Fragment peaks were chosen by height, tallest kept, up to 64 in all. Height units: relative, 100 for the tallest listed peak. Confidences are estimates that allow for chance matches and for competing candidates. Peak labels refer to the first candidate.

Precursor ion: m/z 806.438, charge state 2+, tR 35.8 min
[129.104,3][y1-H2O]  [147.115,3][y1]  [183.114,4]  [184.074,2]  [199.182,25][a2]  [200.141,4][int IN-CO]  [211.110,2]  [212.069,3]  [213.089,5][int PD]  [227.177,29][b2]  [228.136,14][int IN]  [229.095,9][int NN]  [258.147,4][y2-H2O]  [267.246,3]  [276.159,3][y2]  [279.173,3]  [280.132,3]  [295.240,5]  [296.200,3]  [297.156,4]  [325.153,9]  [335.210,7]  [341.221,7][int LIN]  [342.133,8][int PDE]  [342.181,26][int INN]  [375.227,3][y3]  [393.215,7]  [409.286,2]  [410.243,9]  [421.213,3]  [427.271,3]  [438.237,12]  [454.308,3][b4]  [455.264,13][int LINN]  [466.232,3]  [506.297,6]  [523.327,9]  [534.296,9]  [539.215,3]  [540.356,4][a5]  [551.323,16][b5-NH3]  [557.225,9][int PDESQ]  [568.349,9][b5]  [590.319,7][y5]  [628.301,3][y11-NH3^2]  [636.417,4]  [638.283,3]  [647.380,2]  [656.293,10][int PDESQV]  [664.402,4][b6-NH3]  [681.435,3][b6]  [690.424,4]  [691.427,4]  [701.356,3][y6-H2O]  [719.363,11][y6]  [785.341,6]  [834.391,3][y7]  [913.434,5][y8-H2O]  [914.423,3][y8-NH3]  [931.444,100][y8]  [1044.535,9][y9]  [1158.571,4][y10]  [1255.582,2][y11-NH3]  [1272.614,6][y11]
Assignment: ILINNIPDESQVEK
Confidence: near certain, 99%
Other possibilities: -
Formula: C70H118N18O25
Backbone bonds with an ion: 11 of 13
Neutral mass: 1610.861 Da
Residues whose order the peaks leave open: S10-Q11

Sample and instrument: Organism: Homo sapiens. Acquired with HCD fragmentation.